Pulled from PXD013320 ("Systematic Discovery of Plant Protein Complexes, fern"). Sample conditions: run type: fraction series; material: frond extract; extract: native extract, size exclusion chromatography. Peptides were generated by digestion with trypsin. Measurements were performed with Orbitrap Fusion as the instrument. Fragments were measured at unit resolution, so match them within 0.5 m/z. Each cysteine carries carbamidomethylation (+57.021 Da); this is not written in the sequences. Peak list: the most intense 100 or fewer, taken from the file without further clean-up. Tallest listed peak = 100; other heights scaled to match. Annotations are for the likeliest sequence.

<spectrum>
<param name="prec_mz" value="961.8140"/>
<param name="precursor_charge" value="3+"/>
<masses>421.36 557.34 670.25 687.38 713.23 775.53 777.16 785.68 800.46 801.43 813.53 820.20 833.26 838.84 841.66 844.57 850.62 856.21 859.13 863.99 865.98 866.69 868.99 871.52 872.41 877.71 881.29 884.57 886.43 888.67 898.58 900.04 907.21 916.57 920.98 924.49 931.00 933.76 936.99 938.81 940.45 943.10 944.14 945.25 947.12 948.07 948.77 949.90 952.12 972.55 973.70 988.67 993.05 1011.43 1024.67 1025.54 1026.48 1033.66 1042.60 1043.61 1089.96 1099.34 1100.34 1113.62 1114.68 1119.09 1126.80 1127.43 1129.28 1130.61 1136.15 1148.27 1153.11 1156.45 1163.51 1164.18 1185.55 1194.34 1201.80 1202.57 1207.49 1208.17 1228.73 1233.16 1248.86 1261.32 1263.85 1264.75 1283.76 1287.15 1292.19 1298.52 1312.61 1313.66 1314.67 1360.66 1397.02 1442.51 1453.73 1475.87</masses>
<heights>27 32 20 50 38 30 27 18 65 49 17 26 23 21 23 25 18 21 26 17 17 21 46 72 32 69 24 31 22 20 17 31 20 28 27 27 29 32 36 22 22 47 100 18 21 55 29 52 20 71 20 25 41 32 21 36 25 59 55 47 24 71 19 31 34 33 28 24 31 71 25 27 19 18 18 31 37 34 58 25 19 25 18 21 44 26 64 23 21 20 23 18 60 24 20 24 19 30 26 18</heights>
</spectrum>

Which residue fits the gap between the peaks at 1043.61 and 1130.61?
They sit 87.00 apart, and that matches serine (S) (residue mass 87.03).

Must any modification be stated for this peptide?
None.

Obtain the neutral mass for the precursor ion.
From (m/z − 1.00728) × 3 we get 2882.420 Da.

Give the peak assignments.
687.38 -> y7, 800.46 -> y8 +I, 871.52 -> y9 +A, 972.55 -> y10 +T, 1043.61 -> y11 +A, 1130.61 -> y12 +S, 1201.80 -> y13 +A, 868.99 -> y17 2+, 421.36 -> b3 +EKY, 775.53 -> b7, 785.68 -> b13 2+, 877.71 -> b15 2+ +LA, 920.98 -> b16 2+ +S, 1042.60 -> b19 2+ +ATA, 1099.34 -> b20 2+ +I, 1263.85 -> b23 2+ +EEA, 1292.19 -> b24 2+ +G, 557.34 -> b5-H2O, 872.41 -> y9 isotope, 973.70 -> y10 isotope

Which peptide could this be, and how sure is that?
EKYPGISWADFFQLASATAIEEAGGPK (almost certain, 99%)

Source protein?
L-ascorbate peroxidase (KP509_13G046100, A0A8T2THA0), residues 159 to 185.